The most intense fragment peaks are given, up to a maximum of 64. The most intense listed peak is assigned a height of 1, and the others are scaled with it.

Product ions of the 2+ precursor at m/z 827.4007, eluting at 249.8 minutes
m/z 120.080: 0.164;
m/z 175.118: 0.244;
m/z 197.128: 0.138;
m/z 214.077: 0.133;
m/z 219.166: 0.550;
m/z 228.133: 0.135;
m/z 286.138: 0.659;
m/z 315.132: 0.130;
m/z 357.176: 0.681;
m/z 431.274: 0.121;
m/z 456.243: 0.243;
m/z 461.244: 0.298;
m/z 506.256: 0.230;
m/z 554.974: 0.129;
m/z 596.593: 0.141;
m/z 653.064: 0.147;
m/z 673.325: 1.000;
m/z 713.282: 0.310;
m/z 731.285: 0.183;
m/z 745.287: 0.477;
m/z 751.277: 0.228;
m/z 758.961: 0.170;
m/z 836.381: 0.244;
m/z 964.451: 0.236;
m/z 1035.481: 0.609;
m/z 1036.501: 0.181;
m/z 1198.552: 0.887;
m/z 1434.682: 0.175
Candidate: AVDAVYAQYPN[Deamidated]GATGR 40%
Assigned peaks:
| m/z | ion |
|---|---|
| 175.12 | y1 |
| 286.14 | b3 |
| 357.18 | b4 |
| 456.24 | b5 |
| 461.24 | y5 |
| 673.33 | y7 |
| 836.38 | y8 |
| 964.45 | y9 |
| 1035.48 | y10 |
| 1198.55 | y11 |

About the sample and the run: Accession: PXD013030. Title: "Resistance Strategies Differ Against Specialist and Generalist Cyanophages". Sample conditions: organism: Synechococcus; treatment: cyanophage infection. Enzymatic digestion was performed using trypsin. The measurements used Q Exactive as the mass spectrometer and HCD for fragmentation.